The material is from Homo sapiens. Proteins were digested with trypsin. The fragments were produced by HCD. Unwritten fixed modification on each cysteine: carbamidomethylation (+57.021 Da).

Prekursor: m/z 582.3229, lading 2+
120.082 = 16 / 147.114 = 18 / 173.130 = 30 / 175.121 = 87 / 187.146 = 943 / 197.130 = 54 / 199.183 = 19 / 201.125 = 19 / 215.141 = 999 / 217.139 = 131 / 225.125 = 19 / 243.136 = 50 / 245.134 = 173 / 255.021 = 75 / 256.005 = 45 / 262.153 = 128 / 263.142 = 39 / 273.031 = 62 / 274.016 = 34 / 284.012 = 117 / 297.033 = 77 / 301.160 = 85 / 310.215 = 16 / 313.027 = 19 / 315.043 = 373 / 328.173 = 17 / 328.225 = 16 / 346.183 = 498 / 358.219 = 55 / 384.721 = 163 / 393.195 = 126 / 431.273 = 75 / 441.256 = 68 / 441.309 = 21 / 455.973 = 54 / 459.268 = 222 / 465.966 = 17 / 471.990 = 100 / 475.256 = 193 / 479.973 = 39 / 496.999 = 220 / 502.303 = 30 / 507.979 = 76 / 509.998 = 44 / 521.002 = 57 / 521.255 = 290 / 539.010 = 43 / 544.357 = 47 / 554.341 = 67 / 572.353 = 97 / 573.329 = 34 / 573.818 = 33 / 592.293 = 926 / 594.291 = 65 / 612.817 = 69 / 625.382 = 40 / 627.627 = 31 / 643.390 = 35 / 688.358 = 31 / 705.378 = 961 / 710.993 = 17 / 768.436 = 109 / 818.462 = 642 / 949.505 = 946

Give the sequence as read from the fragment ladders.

The neutral mass calculated from the precursor m/z 582.3229 and charge 2+ is 1162.631 Da.

With water plus a proton (19.018) as the starting point, the y ladder from the C-terminus reads:
y1 175.121: +156.103 = R
y2 262.153: +87.032 = S
y3 393.195: +131.042 = M
y4 521.255: +128.060 = Q
y5 592.293: +71.038 = A
y6 705.378: +113.085 = L/I
y7 818.462: +113.084 = L/I
y8 949.505: +131.043 = M
Spacing between the final y ion and MH+: 214.13 = maybe L/I + T; order not shown

Series: b; read from: N-terminus; start: a proton (1.007):
b2 215.141: +214.134 = maybe L/I + T; order not shown
b3 346.183: +131.042 = M
b4 459.268: +113.085 = L/I
b5 572.353: +113.085 = L/I
b6 643.390: +71.037 = A

Sequence with mass gaps: <gap 214.134>MLLAQMSR. Read L as L or I.

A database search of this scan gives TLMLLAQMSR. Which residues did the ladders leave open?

- TL: calculated 214.132, observed 214.134
Peptide mass: 1162.620 Da (calculated).

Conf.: 99%
Fragment ions: b2 = 215.141, y6 = 705.378, y8 = 949.505, a2 = 187.146, y5 = 592.293, y7 = 818.462, b3 = 346.183, y4 = 521.255, b4 = 459.268, y8^2 = 475.256, int(LM) = 245.134, int(LM-CO) = 217.139, y2 = 262.153, y3 = 393.195, b5 = 572.353, y1 = 175.121, a4 = 431.273, b4-H2O = 441.256, b5-H2O = 554.341, int(LML) = 358.219, b2-H2O = 197.130, a5 = 544.357, b6-H2O = 625.382, b6 = 643.390, b3-H2O = 328.173